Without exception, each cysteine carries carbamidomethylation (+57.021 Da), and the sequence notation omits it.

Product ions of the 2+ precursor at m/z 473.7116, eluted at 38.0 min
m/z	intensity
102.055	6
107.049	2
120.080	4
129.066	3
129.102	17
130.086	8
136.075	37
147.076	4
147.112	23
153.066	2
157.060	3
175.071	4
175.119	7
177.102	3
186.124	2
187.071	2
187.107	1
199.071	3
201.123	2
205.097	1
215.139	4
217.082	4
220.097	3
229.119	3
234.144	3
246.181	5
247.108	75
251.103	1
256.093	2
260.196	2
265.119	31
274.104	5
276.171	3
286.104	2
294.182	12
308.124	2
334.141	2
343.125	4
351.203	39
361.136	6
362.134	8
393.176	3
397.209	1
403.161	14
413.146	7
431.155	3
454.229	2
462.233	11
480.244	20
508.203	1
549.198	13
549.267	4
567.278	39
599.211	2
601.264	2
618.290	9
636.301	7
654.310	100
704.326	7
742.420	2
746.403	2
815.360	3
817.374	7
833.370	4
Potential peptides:
1) EYSSEGFK - 99%
Chemical formula: C42H59N9O16
Intensity explained: 68%
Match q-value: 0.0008
Observed mass: 945.409 Da
Peak identities: 102.06 (a1) | 120.08 (immonium F) | 129.10 (y1-18) | 130.09 (y1-17) | 136.08 (immonium Y) | 147.08 (internal SS-28) | 147.11 (y1) | 157.06 (internal SS-18) | 175.07 (internal SS) | 177.10 (internal GF-28) | 187.07 (internal EG) | 199.07 (internal SE-18) | 205.10 (internal GF) | 217.08 (internal SE) | 251.10 (internal YS) | 256.09 (internal SEG-18) | 265.12 (a2) | 274.10 (internal SEG) | 276.17 (y2-18) | 294.18 (y2) | 334.14 (internal EGF) | 351.20 (y3) | 361.14 (internal SSEG) | 362.13 (b3-18) | 462.23 (y4-18) | 480.24 (y4) | 549.27 (y5-18) | 567.28 (y5) | 636.30 (y6-18) | 654.31 (y6) | 817.37 (y7)

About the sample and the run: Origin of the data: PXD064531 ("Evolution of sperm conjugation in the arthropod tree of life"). Experimental condition: organism: Cuerna striata; material: spermatostyles (pooled from several males); extract: SDS-PAGE gel slice, in-gel tryptic digest; fraction: gel slice 3. Proteins were digested with trypsin. The spectra were recorded on Orbitrap Fusion Lumos.